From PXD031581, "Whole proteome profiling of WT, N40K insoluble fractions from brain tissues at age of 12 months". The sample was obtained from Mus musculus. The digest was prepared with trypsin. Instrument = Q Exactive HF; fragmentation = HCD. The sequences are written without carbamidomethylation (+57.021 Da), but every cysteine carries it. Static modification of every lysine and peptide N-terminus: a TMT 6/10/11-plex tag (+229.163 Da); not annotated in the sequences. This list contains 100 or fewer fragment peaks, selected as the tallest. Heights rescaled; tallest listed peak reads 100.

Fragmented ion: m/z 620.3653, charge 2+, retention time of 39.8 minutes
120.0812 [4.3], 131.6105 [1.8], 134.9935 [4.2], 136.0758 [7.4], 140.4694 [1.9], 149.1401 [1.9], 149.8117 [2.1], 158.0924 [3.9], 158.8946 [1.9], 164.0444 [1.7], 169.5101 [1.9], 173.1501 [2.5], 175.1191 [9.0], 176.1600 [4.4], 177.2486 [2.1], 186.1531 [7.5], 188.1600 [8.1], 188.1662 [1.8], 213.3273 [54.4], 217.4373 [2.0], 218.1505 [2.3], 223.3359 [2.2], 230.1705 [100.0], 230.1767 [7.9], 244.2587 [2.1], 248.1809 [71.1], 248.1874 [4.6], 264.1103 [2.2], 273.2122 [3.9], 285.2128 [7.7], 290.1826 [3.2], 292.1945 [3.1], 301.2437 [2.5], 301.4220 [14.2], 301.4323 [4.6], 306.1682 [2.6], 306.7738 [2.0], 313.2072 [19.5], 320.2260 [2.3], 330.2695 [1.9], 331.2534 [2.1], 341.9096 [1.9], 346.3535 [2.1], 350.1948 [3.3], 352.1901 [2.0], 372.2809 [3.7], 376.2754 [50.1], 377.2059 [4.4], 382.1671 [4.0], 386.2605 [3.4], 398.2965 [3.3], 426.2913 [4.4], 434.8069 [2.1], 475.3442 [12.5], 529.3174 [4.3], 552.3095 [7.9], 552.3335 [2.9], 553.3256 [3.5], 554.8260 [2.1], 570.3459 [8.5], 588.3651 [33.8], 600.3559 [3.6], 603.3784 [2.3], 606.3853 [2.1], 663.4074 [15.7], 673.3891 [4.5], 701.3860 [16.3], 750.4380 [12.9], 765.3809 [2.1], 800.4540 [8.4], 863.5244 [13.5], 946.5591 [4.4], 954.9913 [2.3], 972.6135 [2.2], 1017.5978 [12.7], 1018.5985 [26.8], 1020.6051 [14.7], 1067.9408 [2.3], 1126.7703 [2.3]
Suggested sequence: M(+15.99)LSGMVK (confident)
Formula: C48[13C]8H100N10[15N]2O14S2; Monoisotopic mass: 1238.7132 Da; Precursor error: +2.3 ppm; Explained intensity: 41%; Bond coverage: 6 of 6; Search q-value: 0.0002
What each peak is:
- 230.1705: whole tag
- 376.2754: y1
- 377.2059: b1
- 426.2913: b2-CH4SO
- 475.3442: y2
- 570.3459: b4-CH4SO
- 588.3651: precursor-CH4SO++
- 606.3853: y3
- 663.4074: y4
- 701.3860: b5-CH4SO
- 750.4380: y5
- 765.3809: b5
- 800.4540: b6-CH4SO
- 863.5244: y6